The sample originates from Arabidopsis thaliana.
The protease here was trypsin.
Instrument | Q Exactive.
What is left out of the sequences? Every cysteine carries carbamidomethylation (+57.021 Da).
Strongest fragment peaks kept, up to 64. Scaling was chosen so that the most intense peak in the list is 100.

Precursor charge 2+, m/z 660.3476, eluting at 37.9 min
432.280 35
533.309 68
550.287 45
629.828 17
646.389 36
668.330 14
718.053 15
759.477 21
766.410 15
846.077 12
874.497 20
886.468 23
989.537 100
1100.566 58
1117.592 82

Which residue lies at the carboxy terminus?
Lysine (K).

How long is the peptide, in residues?
The peptide is 11 residues long.

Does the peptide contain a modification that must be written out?
No modification to report.

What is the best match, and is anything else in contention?
TTQDDLLTWVK - 99%

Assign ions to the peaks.
ion	m/z
y8+	989.537
y9+	1117.592
y4+	533.309
y9-NH3+	1100.566
y9-H2O++	550.287
y5+	646.389
y6+	759.477
y7+	874.497

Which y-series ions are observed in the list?
y4, y5, y6, y7, y8 and y9.